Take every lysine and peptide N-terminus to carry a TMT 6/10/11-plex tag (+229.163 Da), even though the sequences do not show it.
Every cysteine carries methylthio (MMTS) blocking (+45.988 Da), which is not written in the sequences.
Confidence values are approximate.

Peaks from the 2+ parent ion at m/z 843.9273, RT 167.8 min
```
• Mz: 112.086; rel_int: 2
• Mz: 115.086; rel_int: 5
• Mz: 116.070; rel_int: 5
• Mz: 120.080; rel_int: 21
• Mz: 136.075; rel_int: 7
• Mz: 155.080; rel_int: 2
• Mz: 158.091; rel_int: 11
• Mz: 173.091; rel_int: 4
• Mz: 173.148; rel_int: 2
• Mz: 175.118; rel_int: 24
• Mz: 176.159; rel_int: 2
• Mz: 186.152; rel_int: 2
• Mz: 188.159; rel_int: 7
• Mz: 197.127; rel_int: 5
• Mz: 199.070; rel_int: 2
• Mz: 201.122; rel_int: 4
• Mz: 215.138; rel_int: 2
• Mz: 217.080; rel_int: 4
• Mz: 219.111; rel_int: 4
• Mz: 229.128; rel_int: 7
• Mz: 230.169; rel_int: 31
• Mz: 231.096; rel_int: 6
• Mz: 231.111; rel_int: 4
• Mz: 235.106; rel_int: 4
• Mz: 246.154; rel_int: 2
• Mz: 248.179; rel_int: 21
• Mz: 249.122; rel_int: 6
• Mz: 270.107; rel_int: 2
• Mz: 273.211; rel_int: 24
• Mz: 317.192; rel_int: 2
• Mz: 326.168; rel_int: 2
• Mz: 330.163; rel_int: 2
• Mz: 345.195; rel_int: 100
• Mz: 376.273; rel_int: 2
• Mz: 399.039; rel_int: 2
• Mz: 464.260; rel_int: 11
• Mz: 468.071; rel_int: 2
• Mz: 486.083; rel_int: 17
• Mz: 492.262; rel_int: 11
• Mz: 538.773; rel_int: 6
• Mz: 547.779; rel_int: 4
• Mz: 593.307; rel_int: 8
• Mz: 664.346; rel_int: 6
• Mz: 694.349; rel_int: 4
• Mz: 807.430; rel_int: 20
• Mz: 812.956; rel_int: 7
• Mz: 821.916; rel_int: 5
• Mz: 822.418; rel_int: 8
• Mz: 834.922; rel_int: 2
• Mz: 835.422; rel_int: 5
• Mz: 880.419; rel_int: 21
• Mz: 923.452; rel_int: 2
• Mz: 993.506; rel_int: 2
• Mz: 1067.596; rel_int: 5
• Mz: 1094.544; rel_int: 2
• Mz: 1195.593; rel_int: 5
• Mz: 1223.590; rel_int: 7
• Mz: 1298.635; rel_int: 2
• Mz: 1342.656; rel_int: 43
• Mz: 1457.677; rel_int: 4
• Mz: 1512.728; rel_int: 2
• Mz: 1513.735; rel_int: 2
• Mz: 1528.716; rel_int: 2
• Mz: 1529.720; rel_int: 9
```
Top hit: DFTATDLTEFAAR
Confidence in the match: 99%
Mods: only the fixed ones
Monoisotopic mass: 1685.8464 Da
Error: -3.7 ppm
Bond coverage: 11 of 12
Protein: 3-ketoacyl-CoA thiolase, mitochondrial (Acaa2, P13437)
Measured neutral mass: 1685.840 Da
Order not fixed by the main ion series: T5-D6
Peak assignments:
  175.12 y1+
  246.15 y2+
  317.19 y3+
  464.26 y4+
  694.35 y6+
  807.43 y7+
  547.78 y10++
  1195.59 y11+
  1342.66 y12+
  345.20 b1+
  492.26 b2+
  593.31 b3+
  664.35 b4+
  880.42 b6+
  993.51 b7+
  1094.54 b8+
  1223.59 b9+
  1512.73 b12+
  158.09 y1-NH3+
  229.13 y2-NH3+
  538.77 y10-H2O++
  834.92 precursor-H2O++
  155.08 int TA-H2O
  173.09 int TA
  197.13 int LT-H2O
  199.07 int TD-H2O
  215.14 int LT
  217.08 int TD
  219.11 int FA
  231.10 int TE
  231.11 int FT-H2O
  249.12 int FT
  330.16 int TDL
  112.09 Imm-R-NH3
  120.08 Imm-F
  230.17 intact tag
  1513.74 b12+ iso1

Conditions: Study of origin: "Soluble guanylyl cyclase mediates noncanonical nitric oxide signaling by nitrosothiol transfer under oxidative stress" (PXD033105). Organisms in this study: Mus musculus and Rattus norvegicus. The proteins had been digested by trypsin. Run on Q Exactive HF.